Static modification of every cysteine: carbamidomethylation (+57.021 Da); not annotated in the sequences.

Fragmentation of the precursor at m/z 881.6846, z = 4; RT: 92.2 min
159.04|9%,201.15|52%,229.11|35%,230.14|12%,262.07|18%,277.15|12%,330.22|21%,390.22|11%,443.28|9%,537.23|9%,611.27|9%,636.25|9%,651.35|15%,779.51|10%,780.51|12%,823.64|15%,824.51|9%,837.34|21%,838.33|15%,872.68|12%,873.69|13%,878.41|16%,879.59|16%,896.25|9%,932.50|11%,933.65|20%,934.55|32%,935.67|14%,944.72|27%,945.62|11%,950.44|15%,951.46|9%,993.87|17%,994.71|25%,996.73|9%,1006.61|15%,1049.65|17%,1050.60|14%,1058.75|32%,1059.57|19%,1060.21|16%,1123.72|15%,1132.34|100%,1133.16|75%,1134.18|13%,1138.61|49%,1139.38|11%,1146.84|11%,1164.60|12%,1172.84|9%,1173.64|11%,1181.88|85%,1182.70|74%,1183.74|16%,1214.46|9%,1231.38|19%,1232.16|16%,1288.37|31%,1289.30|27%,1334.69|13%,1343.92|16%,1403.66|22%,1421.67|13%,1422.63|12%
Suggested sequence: DLTCTETQNVVFEVELSHSGIDVLWNFKDK (0.99)
PTMs: only the fixed ones; Backbone bonds with an ion: 20 of 29; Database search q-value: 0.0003; From protein: Titin (TTN, Q8WZ42); Precursor neutral mass: 3522.709 Da
Ions assigned:
1132.34 → y19^2+
1181.88 → y20^2+
201.15 → a2
229.11 → b2
1058.75 → y18^2+
1288.37 → y22^2+
944.72 → y16^2+
1403.66 → y12-H2O
330.22 → b3
837.34 → y6
1231.38 → y21^2+
262.07 → y2
1049.65 → y8
993.87 → y17^2+
823.64 → y14^2+
950.44 → y7
651.35 → y5
838.33 → y6 isotope
1050.60 → y8 isotope
1334.69 → y11
1421.67 → y12
1164.60 → y9
1422.63 → y12 isotope
932.50 → y7-H2O or b8-NH3
390.22 → y3
159.04 → immonium W
537.23 → y4
951.46 → y7 isotope

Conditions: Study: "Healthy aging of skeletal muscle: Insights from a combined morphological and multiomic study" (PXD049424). Source species: Homo sapiens. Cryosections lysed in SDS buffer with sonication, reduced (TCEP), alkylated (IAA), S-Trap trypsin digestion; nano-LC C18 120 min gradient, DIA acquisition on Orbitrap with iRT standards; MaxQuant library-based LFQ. Sample details: material: skeletal muscle biopsy; clinical group: healthy (no neuromuscular disorder); extract: whole tissue protein lysate, tryptic digest. For digestion, trypsin was used. Spectra were acquired by HCD fragmentation; the instrument was Orbitrap Fusion Lumos. The fragment scans are low resolution (about ±0.5 m/z).